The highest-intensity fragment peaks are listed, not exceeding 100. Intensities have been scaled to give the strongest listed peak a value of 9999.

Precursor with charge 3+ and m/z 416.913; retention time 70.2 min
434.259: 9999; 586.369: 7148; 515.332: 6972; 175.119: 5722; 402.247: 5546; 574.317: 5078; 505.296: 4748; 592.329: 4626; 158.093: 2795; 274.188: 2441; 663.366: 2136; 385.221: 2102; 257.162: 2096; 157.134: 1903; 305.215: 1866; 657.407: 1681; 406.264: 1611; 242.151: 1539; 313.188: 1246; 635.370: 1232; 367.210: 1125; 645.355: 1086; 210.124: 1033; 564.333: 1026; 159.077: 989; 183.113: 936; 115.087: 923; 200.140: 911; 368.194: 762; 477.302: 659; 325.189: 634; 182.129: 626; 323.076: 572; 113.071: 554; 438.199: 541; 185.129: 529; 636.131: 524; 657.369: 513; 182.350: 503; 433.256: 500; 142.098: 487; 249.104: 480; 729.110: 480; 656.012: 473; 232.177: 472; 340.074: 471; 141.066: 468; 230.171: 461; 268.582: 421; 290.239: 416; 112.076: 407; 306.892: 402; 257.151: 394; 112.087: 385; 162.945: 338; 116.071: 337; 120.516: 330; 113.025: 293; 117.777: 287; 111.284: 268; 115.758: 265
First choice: [TMTpro]-EASAALQVR
How sure: 99%
Molecular formula: C47[13C]7H94N14[15N]2O17
Bonds covered: 8 of 8
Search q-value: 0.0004
Protein's organism: Mus musculus
Neutral mass: 1247.717 Da
Order not fixed by the main ion series: none
Peak assignments: {"imm R-NH3": 112.087, "internal AS-H2O": 141.066, "internal AL-CO": 157.134, "y1-NH3": 158.093, "internal AS": 159.077, "y1": 175.119, "internal AL": 185.129, "internal LQ": 242.151, "y2-NH3": 257.162, "y2": 274.188, "whole tag": 305.215, "internal ALQ": 313.188, "y3-NH3": 385.221, "y3": 402.247, "a1": 406.264, "b1": 434.259, "a2": 477.302, "b2": 505.296, "y4": 515.332, "a3": 564.333, "b3-H2O": 574.317, "y5": 586.369, "b3": 592.329, "a4": 635.370, "b4-H2O": 645.355, "y6": 657.407, "b4": 663.366}

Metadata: The sample comes from Mus musculus. The sample: strain: Ts65Dn x B6C3F1 offspring; material: cerebral cortex synaptic fraction; extract: Triton-insoluble synaptic fraction. The digesting enzyme was trypsin. Spectra from Orbitrap Fusion.